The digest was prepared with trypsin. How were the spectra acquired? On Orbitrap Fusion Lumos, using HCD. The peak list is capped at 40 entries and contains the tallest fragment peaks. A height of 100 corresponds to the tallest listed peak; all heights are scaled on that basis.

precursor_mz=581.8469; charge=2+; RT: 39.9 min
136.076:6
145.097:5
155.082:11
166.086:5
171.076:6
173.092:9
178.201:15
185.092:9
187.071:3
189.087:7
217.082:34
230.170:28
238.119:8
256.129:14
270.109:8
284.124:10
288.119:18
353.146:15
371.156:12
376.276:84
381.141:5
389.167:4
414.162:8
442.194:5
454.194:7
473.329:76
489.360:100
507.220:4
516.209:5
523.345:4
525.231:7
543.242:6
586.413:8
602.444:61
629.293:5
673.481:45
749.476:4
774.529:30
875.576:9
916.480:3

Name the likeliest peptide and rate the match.
TDATTAIIK[+229.1629]
P(correct): 99%

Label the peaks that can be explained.
489.360 [y2], 376.276 [y1], 602.444 [y3], 673.481 [y4], 217.082 [b2], 774.529 [y5], 230.170 [whole tag], 288.119 [b3], 371.156 [b4-H2O], 155.082 [int. AT-H2O], 173.092 [int. AT], 875.576 [y6], 270.109 [b3-H2O], 189.087 [a2], 543.242 [b6-H2O], 145.097 [int. AT-CO], 389.167 [b4], 187.071 [int. DA]

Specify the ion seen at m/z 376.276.
m/z 376.276 is identified as y1, representing the last residue (K), charge 1+.

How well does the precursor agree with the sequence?
With a calculated m/z of 581.8477, the error comes to -1.3 ppm.

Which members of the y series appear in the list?
y1, y2, y3, y4, y5 and y6.

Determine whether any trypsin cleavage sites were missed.
Missed cleavages: none.